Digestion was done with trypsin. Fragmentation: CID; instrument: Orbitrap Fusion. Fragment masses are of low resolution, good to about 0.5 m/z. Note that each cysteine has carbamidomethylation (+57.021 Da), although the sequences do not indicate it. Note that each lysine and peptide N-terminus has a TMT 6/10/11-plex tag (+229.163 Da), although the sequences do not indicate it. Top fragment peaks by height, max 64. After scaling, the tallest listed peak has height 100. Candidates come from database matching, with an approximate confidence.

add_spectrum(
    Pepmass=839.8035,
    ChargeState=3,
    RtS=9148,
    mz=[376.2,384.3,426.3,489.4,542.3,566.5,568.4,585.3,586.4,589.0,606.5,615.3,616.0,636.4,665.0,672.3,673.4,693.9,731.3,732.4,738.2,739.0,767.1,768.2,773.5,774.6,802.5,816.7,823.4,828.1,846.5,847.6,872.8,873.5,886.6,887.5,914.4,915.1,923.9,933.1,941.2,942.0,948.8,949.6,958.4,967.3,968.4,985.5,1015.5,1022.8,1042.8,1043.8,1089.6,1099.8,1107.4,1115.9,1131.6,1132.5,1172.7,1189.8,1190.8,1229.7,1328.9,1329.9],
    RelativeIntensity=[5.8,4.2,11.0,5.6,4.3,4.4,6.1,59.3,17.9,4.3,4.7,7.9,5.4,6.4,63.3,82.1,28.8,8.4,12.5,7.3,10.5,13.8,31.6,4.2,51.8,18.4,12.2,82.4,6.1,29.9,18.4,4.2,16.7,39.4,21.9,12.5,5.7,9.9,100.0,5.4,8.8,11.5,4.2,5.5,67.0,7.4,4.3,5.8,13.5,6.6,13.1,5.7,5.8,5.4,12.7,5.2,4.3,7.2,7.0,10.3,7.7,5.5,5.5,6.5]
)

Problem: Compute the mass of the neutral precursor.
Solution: The value is 2516.389 Da, the product of (m/z − 1.00728) and 3.

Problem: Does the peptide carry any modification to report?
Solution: No, none to report.

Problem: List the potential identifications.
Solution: PVAAYDPTGQVFGVLTSPTVLR
Match confidence: confident
Other possibilities: n/a

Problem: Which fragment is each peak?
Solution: b2 at 426.3, y5 at 585.3, y5 M+1 at 586.4, b11++ at 665.0, y6 at 672.3, y6 M+1 at 673.4, b5 at 731.3, b5 M+1 at 732.4, b13++ at 767.1, y7 at 773.5, y7 M+1 at 774.6, b14++ at 816.7, b6 at 846.5, b6 M+1 at 847.6, b15++ at 872.8, y8 at 886.6, y8 M+1 at 887.5, b16++ at 923.9, b17-H2O++ at 958.4, y9 at 985.5, b18++ at 1015.5, y10 at 1042.8, y10 M+1 at 1043.8, b20++ at 1115.9, y11 at 1189.8, y11 M+1 at 1190.8, b10 at 1229.7